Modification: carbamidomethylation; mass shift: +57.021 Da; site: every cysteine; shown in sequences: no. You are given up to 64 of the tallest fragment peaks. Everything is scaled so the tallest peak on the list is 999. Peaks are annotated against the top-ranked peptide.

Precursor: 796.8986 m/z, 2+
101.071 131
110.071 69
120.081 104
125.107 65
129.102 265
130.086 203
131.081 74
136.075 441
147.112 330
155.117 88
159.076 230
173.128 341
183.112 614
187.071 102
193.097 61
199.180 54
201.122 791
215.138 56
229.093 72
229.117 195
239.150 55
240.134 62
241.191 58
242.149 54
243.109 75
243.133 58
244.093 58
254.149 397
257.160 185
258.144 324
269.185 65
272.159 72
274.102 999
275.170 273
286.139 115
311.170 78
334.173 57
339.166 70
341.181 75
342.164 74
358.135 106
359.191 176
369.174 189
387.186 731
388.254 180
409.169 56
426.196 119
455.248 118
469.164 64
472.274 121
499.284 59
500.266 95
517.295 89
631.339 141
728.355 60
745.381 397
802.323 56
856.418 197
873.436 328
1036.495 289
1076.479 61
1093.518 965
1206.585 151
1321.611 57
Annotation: 147.112: y1; 275.170: y2; 388.254: y3; 517.295: y4; 631.339: y5; 745.381: y6; 873.436: y7; 1036.495: y8; 1093.518: y9; 201.122: b2; 272.159: b3; 387.186: b4; 500.266: b5; 129.102: y1-H2O; 130.086: y1-NH3; 257.160: y2-H2O; 258.144: y2-NH3; 499.284: y4-H2O; 728.355: y6-NH3; 856.418: y7-NH3; 183.112: b2-H2O; 254.149: b3-H2O; 369.174: b4-H2O; 173.128: a2; 359.191: a4; 472.274: a5; 131.081: int(SA-CO); 159.076: int(SA); 187.071: int(AD); 215.138: int(EL-CO); 229.093: int(NN); 229.117: int(DL); 242.149: int(LQ); 243.109: int(QN); 243.133: int(EL); 244.093: int(NE); 274.102: int(SAD); 286.139: int(DLG); 334.173: int(LGY); 358.135: int(NNE); 101.071: Imm-Q; 136.075: Imm-Y
Suggested sequence: LSADLGYQNNELQK, 99%
Formula: C68H109N19O25
Precursor mass error: -1.0 ppm
Explained intensity: 86%
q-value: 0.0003
Observed mass: 1591.783 Da
Order taken from the database: L1-S2

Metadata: The digest was prepared with trypsin. Measurements were performed with Q Exactive as the instrument. The software merged each recognised isotope cluster into one peak at charge 1.